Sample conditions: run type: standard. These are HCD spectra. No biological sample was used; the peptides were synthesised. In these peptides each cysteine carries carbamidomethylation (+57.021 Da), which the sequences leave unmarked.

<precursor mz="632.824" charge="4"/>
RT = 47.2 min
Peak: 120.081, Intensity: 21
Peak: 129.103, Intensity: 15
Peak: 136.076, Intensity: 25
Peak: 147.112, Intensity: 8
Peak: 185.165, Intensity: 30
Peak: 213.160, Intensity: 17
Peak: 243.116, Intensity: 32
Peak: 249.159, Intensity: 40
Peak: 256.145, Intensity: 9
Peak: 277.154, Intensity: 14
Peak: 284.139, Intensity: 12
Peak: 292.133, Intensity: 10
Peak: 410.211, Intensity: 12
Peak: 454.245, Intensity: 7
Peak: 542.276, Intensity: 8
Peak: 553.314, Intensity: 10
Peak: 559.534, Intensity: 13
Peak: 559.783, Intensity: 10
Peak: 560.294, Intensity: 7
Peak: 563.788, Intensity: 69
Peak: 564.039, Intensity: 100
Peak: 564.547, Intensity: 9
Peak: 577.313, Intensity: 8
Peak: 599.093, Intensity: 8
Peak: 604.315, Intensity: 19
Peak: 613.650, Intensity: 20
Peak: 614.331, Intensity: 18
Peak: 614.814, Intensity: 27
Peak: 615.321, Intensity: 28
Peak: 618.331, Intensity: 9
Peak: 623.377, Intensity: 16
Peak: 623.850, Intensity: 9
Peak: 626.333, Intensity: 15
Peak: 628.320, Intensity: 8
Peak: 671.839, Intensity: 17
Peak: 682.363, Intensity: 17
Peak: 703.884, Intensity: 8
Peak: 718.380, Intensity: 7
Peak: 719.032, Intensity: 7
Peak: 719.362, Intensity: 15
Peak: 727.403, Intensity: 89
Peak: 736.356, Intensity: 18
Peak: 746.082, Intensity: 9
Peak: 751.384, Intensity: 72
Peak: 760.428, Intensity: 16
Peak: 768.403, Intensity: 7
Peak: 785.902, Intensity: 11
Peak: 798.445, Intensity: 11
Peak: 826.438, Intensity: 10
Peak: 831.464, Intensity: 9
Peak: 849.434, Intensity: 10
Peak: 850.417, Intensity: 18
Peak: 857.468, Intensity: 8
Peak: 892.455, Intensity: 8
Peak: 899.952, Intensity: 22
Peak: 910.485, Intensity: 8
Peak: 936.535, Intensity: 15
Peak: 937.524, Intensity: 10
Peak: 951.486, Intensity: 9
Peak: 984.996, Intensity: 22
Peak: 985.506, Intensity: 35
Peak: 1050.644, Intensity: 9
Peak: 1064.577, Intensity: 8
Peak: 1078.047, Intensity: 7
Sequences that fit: {"LYPWGIVEVENPGHCDFVKLR": "probable, 90%"}
Chemical formula: C117H174N30O31S
Theoretical neutral mass: 2527.2682 Da
Share of listed intensity explained: 54%
Observed mass: 2527.267 Da
Stretches of unproven order: L1-Y2, G5-I6, P12-R21
Peak labels: 614.81 = y10^2, 410.21 = y10^3, 671.84 = y11^2, 736.36 = y12^2, 785.90 = y13^2, 850.42 = y14^2, 899.95 = y15^2, 985.00 = y17^2, 1078.05 = y18^2, 719.03 = y18^3, 751.38 = y19^3, 563.79 = y19^4, 277.15 = b2, 560.29 = b4, 760.43 = y6-NH3, 542.28 = b4-H2O, 249.16 = a2, 628.32 = parent-H2O^4, 454.25 = int(PWGI), 553.31 = int(PWGIV), 120.08 = imm. F, 136.08 = imm. Y, 564.04 = y19^4+i, 615.32 = y10^2+i, 719.36 = y18^3+i, 985.51 = y17^2+i